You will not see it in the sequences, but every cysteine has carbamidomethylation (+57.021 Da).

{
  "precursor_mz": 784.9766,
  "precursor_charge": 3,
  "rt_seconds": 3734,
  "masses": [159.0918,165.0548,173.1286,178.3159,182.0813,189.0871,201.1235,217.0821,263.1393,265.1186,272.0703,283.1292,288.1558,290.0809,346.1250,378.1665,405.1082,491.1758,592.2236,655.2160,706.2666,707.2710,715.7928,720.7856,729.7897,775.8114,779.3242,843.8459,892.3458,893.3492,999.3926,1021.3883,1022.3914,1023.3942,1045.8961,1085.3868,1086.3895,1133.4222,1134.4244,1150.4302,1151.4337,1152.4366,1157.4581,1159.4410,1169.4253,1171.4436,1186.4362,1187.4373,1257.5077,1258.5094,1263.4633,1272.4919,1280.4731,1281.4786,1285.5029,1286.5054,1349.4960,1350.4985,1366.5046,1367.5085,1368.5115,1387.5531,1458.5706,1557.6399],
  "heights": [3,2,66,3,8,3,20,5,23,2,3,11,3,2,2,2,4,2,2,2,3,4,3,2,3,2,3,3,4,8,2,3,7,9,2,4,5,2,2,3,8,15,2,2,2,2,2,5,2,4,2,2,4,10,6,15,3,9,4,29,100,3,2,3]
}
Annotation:
- 159.0918: imm(W)
- 263.1393: y2
- 378.1665: y3
- 720.7856: b12-H2O++
- 729.7897: b12++
- 779.3242: b13++
- 843.8459: b14++
- 1045.8961: b17++
- 1171.4436: b10
- 1272.4919: b11
- 1458.5706: b12
- 1557.6399: b13
Interpretation: GKNTCNHDEDTWVECEDPF, probability 0.90
Modifications: only the fixed ones
Mass error: +0.9 ppm
Intensity explained: 10%
Taxon: Homo sapiens
Observed mass: 2351.908 Da
Order not fixed by the main ion series: G1-D10, C15-E16, P18-F19

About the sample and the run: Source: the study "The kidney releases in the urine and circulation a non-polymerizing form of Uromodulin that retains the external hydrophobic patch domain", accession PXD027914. organism=Homo sapiens. Sample details: method: Orbitrap Fusion Lumos, chymotrypsin digest, EThcD. Proteolysis was carried out with chymotrypsin. For these spectra the fragmentation method was HCD.